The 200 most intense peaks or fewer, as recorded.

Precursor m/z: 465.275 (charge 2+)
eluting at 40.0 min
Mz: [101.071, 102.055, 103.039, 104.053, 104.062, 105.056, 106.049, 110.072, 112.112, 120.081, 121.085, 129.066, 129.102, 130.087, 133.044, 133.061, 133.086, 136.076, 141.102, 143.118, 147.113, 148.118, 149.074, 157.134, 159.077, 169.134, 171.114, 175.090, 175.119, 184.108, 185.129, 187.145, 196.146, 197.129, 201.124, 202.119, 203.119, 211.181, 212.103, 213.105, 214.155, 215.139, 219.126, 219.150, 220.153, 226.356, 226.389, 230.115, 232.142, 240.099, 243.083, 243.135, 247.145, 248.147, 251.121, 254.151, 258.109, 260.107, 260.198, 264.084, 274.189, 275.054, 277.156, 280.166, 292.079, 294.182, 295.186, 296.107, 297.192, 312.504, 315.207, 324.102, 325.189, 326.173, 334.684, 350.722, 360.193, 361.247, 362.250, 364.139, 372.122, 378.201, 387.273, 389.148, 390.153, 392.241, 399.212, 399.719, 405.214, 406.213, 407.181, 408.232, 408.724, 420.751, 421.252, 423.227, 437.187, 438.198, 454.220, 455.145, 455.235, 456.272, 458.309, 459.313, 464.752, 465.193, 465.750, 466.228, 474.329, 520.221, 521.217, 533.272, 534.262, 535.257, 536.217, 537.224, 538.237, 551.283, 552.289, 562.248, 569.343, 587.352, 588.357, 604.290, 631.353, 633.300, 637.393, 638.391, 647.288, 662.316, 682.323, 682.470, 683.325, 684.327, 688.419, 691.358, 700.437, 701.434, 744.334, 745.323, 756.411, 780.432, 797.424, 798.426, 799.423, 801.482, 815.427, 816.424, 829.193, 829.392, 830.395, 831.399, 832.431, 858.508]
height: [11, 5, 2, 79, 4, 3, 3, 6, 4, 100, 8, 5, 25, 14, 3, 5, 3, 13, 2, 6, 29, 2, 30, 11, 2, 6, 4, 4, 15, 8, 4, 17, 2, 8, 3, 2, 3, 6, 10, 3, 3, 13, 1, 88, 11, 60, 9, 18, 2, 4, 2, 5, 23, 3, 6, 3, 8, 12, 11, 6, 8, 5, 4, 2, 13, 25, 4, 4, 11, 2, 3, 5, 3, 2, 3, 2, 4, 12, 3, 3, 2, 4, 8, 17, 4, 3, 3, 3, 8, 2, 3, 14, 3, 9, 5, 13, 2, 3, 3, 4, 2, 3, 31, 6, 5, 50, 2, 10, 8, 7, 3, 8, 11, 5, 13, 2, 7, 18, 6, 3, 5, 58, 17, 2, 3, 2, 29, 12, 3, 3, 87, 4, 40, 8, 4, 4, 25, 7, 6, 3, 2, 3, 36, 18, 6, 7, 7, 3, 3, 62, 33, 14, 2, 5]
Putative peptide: AGTLEALVR (prob. 99%)
Modifications: none; Calculated mass: 928.5342 Da; Matched intensity: 17%; Protein match: Ral guanine nucleotide dissociation stimulator-like 2 (RGL2, O15211); Position in protein: 94-102; Protein's organism: Homo sapiens; Precursor neutral mass: 928.535 Da; Residues whose order the peaks leave open: none
Peaks accounted for:
101.071 → a2
102.055 → immonium E
129.066 → b2
175.119 → y1
202.119 → a3
212.103 → b3-H2O
213.105 → b3-H2O isotope
230.115 → b3
274.189 → y2
294.182 → y5++
325.189 → b4-H2O
350.722 → y6++
387.273 → y3
392.241 → y7-H2O++
420.751 → y8-H2O++
421.252 → y8-H2O++ isotope
456.272 → precursor-H2O++
458.309 → y4
459.313 → y4 isotope
569.343 → y5-H2O
587.352 → y5
588.357 → y5 isotope
700.437 → y6
701.434 → y6 isotope
801.482 → y7
858.508 → y8

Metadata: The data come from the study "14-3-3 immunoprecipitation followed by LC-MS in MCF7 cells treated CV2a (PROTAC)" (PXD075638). The sample is from Homo sapiens. Conditions of this sample: strain: MCF7; material: cells; extract: pan-14-3-3 immunoprecipitation. The protease used was trypsin. Acquired on Orbitrap Exploris 480 with HCD.